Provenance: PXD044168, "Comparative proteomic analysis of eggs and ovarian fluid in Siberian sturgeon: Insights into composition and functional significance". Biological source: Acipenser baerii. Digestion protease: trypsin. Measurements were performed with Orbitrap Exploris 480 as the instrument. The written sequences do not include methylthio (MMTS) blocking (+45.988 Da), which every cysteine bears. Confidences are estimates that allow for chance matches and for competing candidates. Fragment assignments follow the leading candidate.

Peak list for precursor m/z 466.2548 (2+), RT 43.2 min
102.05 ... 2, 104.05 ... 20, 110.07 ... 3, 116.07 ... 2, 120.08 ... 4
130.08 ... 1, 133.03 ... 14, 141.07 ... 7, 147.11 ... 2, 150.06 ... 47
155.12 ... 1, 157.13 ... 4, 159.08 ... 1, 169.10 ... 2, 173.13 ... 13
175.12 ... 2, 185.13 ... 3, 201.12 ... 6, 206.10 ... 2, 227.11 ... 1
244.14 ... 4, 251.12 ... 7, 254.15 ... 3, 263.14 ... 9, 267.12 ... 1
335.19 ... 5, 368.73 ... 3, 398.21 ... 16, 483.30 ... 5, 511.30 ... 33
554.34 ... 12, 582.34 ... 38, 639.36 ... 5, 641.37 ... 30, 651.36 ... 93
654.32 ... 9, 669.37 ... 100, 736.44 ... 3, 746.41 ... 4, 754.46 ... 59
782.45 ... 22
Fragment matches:
* 150.06 = y1
* 263.14 = y2
* 398.21 = b4
* 511.30 = b5
* 582.34 = b6
* 669.37 = b7
* 335.19 = b7++
* 782.45 = b8
* 227.11 = b2-NH3
* 651.36 = b7-H2O
* 483.30 = a5
* 554.34 = a6
* 641.37 = a7
* 754.46 = a8
* 159.08 = AS internal
* 173.13 = SI-CO internal
* 201.12 = SI internal
* 104.05 = imm(M)
Matches: {"RSPGLASIM": 0.99}
Chemical formula: C39H70N12O12S
Calculated mass: 930.4957 Da
Intensity explained: 85%
Cleavages seen: 5 of 8
From protein: Vitellogenin (AOXY_G13921, A0AAD8D8W9)
Neutral mass: 930.495 Da